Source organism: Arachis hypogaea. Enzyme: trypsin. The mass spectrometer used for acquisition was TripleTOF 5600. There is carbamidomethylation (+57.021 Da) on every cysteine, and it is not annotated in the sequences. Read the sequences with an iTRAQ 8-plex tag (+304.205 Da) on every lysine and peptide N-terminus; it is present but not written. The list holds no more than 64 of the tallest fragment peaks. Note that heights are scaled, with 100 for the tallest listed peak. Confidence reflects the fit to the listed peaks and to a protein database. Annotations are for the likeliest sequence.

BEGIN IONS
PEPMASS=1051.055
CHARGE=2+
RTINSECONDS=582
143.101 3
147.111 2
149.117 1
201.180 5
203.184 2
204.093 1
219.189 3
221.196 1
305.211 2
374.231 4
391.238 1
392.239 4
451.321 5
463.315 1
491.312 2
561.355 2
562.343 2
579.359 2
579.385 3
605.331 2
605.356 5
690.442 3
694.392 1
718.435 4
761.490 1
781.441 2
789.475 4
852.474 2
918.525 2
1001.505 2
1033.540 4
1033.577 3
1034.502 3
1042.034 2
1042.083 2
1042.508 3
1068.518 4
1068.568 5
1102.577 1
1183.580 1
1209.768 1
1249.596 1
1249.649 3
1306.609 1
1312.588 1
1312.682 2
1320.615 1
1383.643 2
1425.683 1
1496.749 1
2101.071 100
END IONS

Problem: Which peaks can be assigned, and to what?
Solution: 305.211 (tag ion) | 392.239 (b_1) | 451.321 (y_1) | 463.315 (a_2) | 491.312 (b_2) | 562.343 (y_2-NH3) | 579.385 (y_2) | 605.356 (b_3) | 690.442 (a_4) | 694.392 (y_3) | 718.435 (b_4) | 781.441 (y_4) | 789.475 (b_5) | 852.474 (y_5) | 918.525 (b_6) | 1033.540 (b_7) | 1042.034 (p-H2O++) | 1068.568 (y_7) | 1102.577 (b_8-H2O) | 1183.580 (y_8) | 1249.596 (b_9) | 1383.643 (y_10) | 1496.749 (y_11)

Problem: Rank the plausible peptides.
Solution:
  SVNLAEDSEASDQK (high)

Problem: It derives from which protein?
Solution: Hcy-binding domain-containing protein (Ahy_A06g026462, A0A445CKI1), residues 332 to 345; it is shared, with other genes numbering 2.

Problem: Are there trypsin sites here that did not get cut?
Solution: None were missed.

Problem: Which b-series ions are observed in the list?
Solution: b1, b2, b3, b4, b5, b6, b7 and b9.